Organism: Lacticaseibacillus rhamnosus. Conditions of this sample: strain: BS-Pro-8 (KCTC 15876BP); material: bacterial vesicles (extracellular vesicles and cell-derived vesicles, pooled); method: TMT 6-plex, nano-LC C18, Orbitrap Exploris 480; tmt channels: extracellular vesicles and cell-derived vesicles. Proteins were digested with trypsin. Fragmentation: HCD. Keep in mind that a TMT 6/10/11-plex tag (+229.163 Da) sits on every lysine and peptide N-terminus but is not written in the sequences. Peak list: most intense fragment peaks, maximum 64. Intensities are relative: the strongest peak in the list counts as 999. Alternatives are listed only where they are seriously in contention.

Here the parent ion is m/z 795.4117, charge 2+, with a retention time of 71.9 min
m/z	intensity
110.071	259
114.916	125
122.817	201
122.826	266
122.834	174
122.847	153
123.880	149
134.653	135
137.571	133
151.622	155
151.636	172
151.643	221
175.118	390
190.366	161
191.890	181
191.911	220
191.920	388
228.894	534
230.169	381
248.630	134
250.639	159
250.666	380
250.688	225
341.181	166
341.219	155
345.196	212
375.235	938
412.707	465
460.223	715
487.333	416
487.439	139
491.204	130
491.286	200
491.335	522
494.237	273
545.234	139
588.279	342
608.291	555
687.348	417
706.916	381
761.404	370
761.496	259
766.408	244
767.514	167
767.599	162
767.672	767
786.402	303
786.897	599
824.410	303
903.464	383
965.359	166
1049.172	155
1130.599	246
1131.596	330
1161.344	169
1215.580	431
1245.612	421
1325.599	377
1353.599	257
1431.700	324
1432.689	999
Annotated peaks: 175.118: y1+, 375.235: y3+, 766.408: y6+, 903.464: y7+, 1130.599: y9+, 1245.612: y10+, 345.196: b1+, 460.223: b2+, 588.279: b3+, 687.348: b4+, 824.410: b5+, 412.707: b5++, 494.237: b6++, 1215.580: b8+, 608.291: b8++, 786.402: p-H2O++, 786.897: p-NH3++, 110.071: H immonium, 230.169: cleaved tag, 1131.596: y9+ isotope
Peptide call: DDQVHYIDLSR
Estimated confidence: 99%
PTMs: only the fixed ones; Chemical formula: C66[13C]4H109N18[15N]O23; Calculated mass: 1588.8048 Da; Precursor mass error: +2.5 ppm; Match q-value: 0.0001; Measured neutral mass: 1588.809 Da